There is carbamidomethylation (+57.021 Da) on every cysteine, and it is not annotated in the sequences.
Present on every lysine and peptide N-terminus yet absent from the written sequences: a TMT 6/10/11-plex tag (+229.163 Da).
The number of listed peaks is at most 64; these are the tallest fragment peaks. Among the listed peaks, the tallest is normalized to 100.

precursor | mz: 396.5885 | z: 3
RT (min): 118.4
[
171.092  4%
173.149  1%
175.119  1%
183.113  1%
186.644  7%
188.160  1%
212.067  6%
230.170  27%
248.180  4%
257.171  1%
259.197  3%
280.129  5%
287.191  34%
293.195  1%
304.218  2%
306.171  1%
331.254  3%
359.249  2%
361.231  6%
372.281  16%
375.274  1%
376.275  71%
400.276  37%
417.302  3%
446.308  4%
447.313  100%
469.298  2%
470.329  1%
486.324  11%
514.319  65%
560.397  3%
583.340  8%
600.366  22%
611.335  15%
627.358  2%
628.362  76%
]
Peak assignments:
y1+ 376.275
y2+ 447.313
y3+ 560.397
b1+ 287.191
b2+ 400.276
b3+ 514.319
b4+ 628.362
y1-NH3+ 359.249
b4-NH3+ 611.335
a1+ 259.197
a2+ 372.281
a3+ 486.324
a4+ 600.366
whole tag 230.170
Potential peptides:
1) GLNNLAK - confident
Chemical formula: C47[13C]8H96N12[15N]2O14
Mass error: -0.2 ppm
Intensity explained: 88%
Cleavages seen: 6 of 6
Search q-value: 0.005
Source protein: Decorin (DCN, P07585)
Protein's organism: Homo sapiens
Neutral mass: 1186.744 Da
Stretches of unproven order: none

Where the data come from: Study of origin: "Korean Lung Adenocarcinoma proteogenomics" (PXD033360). The analysed material came from Homo sapiens. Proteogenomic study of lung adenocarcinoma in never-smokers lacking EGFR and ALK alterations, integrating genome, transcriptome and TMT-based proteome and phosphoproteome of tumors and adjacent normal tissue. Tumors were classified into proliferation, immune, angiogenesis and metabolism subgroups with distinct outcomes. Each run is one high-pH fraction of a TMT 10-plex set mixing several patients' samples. Sample details: material: lung tissue; clinical group: never-smoker lung adenocarcinoma without EGFR or ALK alteration; extract: tryptic peptides, high-pH reversed-phase fraction, global proteome; fraction: 17. Proteins were proteolysed with trypsin. Instrument: Q Exactive, HCD.